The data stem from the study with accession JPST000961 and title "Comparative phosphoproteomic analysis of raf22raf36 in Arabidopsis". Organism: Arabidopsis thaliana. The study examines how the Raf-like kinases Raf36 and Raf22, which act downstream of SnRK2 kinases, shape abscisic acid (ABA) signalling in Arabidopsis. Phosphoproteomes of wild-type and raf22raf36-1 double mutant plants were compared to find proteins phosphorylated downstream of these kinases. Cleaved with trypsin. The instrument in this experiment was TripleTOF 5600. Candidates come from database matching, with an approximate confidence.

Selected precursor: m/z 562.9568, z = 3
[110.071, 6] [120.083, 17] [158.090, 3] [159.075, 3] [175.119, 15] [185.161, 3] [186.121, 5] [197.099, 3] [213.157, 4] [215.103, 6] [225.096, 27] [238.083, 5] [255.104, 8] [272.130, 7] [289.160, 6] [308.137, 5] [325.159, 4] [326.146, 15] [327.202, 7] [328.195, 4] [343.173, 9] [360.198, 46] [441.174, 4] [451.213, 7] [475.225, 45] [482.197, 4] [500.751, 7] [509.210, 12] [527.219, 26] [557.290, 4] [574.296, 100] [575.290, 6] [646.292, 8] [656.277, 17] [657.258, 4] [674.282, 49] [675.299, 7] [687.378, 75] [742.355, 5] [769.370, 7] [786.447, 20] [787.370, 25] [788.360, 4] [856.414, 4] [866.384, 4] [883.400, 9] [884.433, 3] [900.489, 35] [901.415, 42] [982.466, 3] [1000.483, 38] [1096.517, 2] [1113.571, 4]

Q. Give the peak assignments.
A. y1 (175.119) | y2 (289.160) | y3 (360.198) | y4 (475.225) | y5 (574.296) | y6 (687.378) | y7 (786.447) | y8 (900.489) | b2 (225.096) | b3 (326.146) | b5 (527.219) | b6 (674.282) | b7 (787.370) | b8 (901.415) | b8(2+) (451.213) | b9 (1000.483) | b9(2+) (500.751) | b10 (1113.571) | b10(2+) (557.290) | y1-NH3 (158.090) | y2-NH3 (272.130) | y3-NH3 (343.173) | b3-H2O (308.137) | b5-H2O (509.210) | b5-H2O(2+) (255.104) | b6-H2O (656.277) | b6-NH3 (657.258) | b7-H2O (769.370) | b8-H2O (883.400) | b9-H2O (982.466) | a2 (197.099) | a6 (646.292) | internal VD (215.103) | internal LNV (327.202) | H immonium (110.071) | F immonium (120.083)

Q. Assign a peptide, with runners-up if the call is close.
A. SHTSNFLNVLVDANR
Probability: 99%

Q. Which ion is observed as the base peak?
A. That peak, m/z 574.296, is y5: the last 5 residues (VDANR), charge 1+.

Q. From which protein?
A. ATP synthase subunit delta, chloroplastic (ATPD, Q9SSS9), residues 117 to 131.

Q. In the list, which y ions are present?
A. y1, y2, y3, y4, y5, y6, y7 and y8.